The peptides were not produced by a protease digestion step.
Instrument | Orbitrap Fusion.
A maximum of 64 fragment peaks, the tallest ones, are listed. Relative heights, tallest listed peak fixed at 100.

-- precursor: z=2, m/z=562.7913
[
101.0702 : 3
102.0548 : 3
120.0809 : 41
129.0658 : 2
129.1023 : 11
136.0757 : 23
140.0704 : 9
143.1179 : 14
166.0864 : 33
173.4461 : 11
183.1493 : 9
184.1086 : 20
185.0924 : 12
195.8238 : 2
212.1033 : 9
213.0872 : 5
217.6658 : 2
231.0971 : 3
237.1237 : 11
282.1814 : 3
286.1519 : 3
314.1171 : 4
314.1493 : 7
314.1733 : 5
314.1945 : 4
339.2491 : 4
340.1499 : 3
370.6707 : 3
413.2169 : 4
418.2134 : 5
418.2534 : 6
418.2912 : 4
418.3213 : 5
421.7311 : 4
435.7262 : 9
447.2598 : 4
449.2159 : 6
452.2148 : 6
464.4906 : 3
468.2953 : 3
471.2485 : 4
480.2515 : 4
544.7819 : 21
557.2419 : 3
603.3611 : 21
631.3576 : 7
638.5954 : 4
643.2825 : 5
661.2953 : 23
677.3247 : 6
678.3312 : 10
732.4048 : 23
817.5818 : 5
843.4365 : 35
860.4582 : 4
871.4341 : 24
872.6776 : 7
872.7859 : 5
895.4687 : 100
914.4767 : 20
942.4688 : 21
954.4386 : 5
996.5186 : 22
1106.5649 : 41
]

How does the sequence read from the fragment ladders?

Given a precursor m/z of 562.7913 and a charge of 2+, the neutral mass equals 1123.568 Da.

Beginning at water plus a proton (19.018), read the y ions from the C-terminus:
y1 166.0864: +147.0686 = F
y2 237.1237: +71.0373 = A
y4 447.2598: +210.1361 = a gap that could be L/I + P
y5 603.3611: +156.1013 = R
y6 732.4048: +129.0437 = E
y7 895.4687: +163.0639 = Y
y8 996.5186: +101.0499 = T
End of the y ladder to MH+: 128.06 = Q

Result: QTYER(210.1361 Da)AF, incomplete where a mass is shown.

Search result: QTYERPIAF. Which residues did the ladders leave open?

Gap 210.1361 -> PI (210.137)
Peptide mass: 1123.566 Da (calculated).

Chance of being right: 99%
Interpreted peaks: y1 = 166.0864 | y2 = 237.1237 | y4 = 447.2598 | y5 = 603.3611 | y6 = 732.4048 | y7 = 895.4687 | y8 = 996.5186 | b8^2 = 480.2515 | b2-H2O = 212.1033 | b2-NH3 = 213.0872 | b5-NH3 = 661.2953 | b7-NH3 = 871.4341 | b7-H2O^2 = 435.7262 | b8-NH3 = 942.4688 | b8-H2O^2 = 471.2485 | a1 = 101.0702 | int. PIA = 282.1814 | int. ER = 286.1519 | int. YER = 449.2159 | immonium E = 102.0548 | immonium F = 120.0809 | immonium Y = 136.0757